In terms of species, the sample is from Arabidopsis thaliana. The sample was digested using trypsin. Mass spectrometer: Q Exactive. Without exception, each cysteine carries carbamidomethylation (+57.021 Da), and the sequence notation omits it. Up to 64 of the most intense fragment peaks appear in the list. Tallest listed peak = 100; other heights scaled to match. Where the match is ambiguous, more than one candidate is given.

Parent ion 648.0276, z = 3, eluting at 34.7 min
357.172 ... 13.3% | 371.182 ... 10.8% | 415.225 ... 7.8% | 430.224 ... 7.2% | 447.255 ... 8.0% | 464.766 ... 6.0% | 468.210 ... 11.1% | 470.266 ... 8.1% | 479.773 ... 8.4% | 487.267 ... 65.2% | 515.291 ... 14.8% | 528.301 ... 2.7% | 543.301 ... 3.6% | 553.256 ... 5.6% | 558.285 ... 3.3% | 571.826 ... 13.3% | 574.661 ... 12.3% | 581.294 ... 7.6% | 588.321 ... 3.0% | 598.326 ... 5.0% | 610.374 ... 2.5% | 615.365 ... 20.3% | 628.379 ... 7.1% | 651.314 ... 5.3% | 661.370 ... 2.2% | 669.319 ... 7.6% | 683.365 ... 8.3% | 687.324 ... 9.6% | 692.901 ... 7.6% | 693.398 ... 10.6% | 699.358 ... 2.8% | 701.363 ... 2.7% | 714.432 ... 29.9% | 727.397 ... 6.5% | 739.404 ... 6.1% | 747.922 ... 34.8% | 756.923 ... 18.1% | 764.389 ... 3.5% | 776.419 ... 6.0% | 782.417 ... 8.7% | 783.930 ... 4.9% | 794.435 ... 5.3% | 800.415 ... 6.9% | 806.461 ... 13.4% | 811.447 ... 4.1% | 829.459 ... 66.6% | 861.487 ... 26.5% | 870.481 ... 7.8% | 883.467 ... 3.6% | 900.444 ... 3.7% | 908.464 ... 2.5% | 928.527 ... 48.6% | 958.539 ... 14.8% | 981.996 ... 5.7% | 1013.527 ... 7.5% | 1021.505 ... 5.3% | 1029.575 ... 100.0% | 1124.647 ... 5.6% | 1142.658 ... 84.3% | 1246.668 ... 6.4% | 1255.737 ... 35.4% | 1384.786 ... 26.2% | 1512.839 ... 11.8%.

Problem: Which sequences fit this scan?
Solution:
* TTQVQEILTVDVKPGWK	very high

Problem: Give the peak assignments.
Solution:
- y7²⁺, 415.225
- b4, 430.224
- y8²⁺, 464.766
- y4, 487.267
- y9²⁺, 515.291
- b5, 558.285
- y10²⁺, 571.826
- y5-NH3, 598.326
- y5, 615.365
- y11²⁺, 628.379
- b6-H2O, 669.319
- b6, 687.324
- y12²⁺, 692.901
- y12²⁺ isotope, 693.398
- y6, 714.432
- y13-H2O²⁺, 747.922
- y13²⁺, 756.923
- b7-H2O, 782.417
- b7, 800.415
- y14²⁺, 806.461
- y7-H2O, 811.447
- y7, 829.459
- y15-H2O²⁺, 861.487
- y15²⁺, 870.481
- y8, 928.527
- y9, 1029.575
- y10-H2O, 1124.647
- y10, 1142.658
- y11, 1255.737
- y12, 1384.786
- y13, 1512.839

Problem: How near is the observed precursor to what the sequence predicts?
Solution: The deviation from the calculated m/z of 648.0263 is +2.0 ppm.